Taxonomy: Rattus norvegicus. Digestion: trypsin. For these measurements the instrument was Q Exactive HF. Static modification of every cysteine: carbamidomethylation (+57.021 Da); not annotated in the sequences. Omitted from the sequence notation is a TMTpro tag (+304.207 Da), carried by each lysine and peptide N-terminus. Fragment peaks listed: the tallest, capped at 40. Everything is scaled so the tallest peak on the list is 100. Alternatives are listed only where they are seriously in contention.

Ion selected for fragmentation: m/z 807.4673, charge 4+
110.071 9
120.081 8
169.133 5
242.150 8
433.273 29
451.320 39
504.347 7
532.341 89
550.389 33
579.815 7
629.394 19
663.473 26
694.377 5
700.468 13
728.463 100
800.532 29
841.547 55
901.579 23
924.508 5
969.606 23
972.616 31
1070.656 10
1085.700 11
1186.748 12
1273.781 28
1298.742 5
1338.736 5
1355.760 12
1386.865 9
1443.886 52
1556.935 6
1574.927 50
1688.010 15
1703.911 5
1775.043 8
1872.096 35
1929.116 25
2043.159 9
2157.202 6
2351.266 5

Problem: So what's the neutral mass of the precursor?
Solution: By the relation M = (m/z − 1.00728) × 4, M is 3225.840 Da.

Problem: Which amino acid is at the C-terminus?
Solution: K (lysine).

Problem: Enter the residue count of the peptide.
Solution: A total of 25 residues.

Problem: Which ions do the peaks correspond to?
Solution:
b4 728.463
b2 532.341
b5 841.547
y11 1443.886
y12 1574.927
y1 451.320
y15 1872.096
y2 550.389
y6 972.616
y4 800.532
b1 433.273
y9 1273.781
y3 663.473
y16 1929.116
y5 901.579
b6 969.606
b3 629.394
y13 1688.010
a4 700.468
b10 1355.760
y8 1186.748
y7 1085.700
b7 1070.656
Imm-H 110.071
y10 1386.865
y17 2043.159
y14 1775.043
internal-LQ 242.150
a2 504.347
y18 2157.202
b10-NH3 1338.736
b9 1298.742

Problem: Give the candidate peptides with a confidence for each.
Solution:
#1 QVPVLQTNNGPSLMGLSTIATHLVK - confident, 99%